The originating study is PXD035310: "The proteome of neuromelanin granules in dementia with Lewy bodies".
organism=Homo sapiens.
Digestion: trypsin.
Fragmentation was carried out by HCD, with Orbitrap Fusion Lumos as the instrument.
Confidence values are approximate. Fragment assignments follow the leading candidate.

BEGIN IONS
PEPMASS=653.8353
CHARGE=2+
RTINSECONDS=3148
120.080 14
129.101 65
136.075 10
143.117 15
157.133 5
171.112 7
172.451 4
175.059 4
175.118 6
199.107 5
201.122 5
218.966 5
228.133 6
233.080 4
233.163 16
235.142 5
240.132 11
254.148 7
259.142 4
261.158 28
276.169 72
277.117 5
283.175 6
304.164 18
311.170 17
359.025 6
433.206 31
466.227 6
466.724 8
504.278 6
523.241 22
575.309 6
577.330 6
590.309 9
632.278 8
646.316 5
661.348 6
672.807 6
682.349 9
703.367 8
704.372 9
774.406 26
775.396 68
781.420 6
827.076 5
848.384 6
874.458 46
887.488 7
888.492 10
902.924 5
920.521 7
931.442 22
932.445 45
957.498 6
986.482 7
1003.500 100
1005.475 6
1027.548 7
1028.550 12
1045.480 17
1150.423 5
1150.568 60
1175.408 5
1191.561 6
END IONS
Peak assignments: 590.309 (y5), 661.348 (y6), 775.396 (y7), 874.458 (y8), 1003.500 (y9), 1150.568 (y10), 304.164 (b2), 433.206 (b3), 646.316 (b5), 986.482 (y9-NH3), 129.101 (a1), 276.169 (a2), 228.133 (int(NL)), 277.117 (int(FE)), 120.080 (immonium F)
Assignment: [Carbamidomethyl]-VFEVNASNLEK (prob. 80%) / other (prob. 20%)
Precursor neutral mass: 1305.656 Da